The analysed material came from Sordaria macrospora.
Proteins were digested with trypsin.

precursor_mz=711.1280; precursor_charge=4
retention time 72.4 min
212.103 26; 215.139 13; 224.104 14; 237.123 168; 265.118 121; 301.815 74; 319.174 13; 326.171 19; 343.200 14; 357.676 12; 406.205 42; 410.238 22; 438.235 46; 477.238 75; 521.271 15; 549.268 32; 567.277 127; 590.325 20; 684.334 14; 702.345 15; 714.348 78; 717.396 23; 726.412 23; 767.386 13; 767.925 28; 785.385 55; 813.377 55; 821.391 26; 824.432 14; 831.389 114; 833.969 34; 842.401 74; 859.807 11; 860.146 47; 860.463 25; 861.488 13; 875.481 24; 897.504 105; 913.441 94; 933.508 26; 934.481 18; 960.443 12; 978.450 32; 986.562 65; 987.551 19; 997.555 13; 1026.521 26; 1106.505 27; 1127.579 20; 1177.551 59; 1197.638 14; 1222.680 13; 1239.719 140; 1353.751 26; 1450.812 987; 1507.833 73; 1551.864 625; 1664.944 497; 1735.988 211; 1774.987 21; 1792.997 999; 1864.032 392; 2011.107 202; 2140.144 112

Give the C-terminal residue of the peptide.
R = arginine.

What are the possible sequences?
YTPSGPVEFAGAITPNPRPVSLLASSGR (prob. 0.99)

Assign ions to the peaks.
internal PN (212.103), internal IT (215.139), a2 (237.123), b2 (265.118), y3 (319.174), internal PVE (326.171), y7-H2O²⁺ (343.200), y4 (406.205), internal PSGPV (438.235), y5 (477.238), internal PSGPVE (567.277), y6 (590.325), b7-H2O (684.334), b7 (702.345), y14-NH3²⁺ (717.396), y15-NH3²⁺ (767.925), b8-H2O (813.377), b8 (831.389), y26³⁺ (859.807), b9-H2O (960.443), b9 (978.450), y10 (986.562), y20-NH3²⁺ (997.555), b20²⁺ (1026.521), b11 (1106.505), b12 (1177.551), y12-NH3 (1222.680), y12 (1239.719), y13 (1353.751), y14 (1450.812), y15 (1551.864), y16 (1664.944), y17 (1735.988), y18-H2O (1774.987), y18 (1792.997), y19 (1864.032), y20 (2011.107), y21 (2140.144)

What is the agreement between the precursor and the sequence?
That is an error of +0.3 ppm, since the calculated m/z is 711.1278.

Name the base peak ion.
m/z 1792.997, ion y18, the last 18 residues (GAITPNPRPVSLLASSGR), charge 1+.

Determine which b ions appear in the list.
b2, b7, b8, b9, b11, b12 and b20.